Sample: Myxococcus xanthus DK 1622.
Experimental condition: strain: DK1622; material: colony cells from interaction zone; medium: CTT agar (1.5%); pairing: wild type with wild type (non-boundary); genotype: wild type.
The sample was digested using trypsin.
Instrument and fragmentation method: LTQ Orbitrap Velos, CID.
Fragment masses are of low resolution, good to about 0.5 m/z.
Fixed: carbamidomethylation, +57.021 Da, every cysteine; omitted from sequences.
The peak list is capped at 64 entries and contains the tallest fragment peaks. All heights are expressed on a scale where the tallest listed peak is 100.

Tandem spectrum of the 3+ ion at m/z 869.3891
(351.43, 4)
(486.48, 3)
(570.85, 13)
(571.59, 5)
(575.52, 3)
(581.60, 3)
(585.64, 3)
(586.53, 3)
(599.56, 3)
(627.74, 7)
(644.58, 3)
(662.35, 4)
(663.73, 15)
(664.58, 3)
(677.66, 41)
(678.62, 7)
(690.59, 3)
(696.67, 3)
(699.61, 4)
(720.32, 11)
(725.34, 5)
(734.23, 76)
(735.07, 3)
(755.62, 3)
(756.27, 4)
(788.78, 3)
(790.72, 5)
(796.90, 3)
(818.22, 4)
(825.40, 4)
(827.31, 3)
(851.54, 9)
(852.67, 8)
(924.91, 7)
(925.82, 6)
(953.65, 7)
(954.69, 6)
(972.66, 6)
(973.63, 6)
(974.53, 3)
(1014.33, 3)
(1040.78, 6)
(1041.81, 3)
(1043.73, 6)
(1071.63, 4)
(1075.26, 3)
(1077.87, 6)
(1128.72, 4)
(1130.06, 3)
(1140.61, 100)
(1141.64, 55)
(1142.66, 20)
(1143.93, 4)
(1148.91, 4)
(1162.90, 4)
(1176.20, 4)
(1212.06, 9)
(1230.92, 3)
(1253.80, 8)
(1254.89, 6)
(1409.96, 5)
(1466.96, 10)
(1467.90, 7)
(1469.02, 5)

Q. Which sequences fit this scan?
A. SPAYMEHHPFGVIPAFEDDDGFK
P(correct): 99%

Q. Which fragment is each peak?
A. 1140.61 (y10), 734.23 (b13(2+)), 1141.64 (y10+i), 570.85 (y10(2+)), 1466.96 (b13), 1253.80 (y11), 953.65 (b8), 1467.90 (b13+i), 1043.73 (y9), 972.66 (y8), 1409.96 (y13), 825.40 (y7), 1176.20 (y20(2+)), 818.22 (b15(2+)), 351.43 (y3), 1128.72 (b20(2+)), 1230.92 (b22(2+)), 581.60 (y5)